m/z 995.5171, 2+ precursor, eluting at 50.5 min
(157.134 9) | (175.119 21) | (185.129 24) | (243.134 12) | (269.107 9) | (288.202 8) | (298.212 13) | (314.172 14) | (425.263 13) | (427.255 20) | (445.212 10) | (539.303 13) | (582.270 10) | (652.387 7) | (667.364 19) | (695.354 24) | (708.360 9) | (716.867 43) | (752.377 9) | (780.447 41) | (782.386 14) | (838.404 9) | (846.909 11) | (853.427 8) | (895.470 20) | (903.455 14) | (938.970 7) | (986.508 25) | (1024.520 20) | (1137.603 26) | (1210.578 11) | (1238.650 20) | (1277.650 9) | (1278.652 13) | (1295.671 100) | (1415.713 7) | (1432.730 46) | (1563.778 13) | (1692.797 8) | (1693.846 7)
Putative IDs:
#1 IAIEMHGTLEDQLNHLR (prob. 99%)
Calculated mass: 1989.0102 Da
Backbone bonds with an ion: 16 of 16
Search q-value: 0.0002
Fragment ions:
y(1) 175.119
y(2) 288.202
y(3) 425.263
y(4) 539.303
y(5) 652.387
y(6) 780.447
y(7) 895.470
y(8) 1024.520
y(9) 1137.603
y(10) 1238.650
y(11) 1295.671
y(12) 1432.730
y(12)(2+) 716.867
y(13) 1563.778
y(13)(2+) 782.386
y(14) 1692.797
y(14)(2+) 846.909
y(15)(2+) 903.455
y(16)(2+) 938.970
b(2) 185.129
b(3) 298.212
b(4) 427.255
b(6) 695.354
b(7) 752.377
b(8) 853.427
b(11) 1210.578
y(11)-H2O 1277.650
y(11)-NH3 1278.652
y(12)-NH3 1415.713
y(12)-NH3(2+) 708.360
y(14)-NH3(2+) 838.404
a(2) 157.134
a(6) 667.364
p-H2O(2+) 986.508
int. IE 243.134
int. MH 269.107
int. AIE 314.172
int. AIEM 445.212

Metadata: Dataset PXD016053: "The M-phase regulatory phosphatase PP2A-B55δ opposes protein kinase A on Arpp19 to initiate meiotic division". Species sampled: Xenopus laevis. Proteins were digested with trypsin. Acquired on Q Exactive Plus.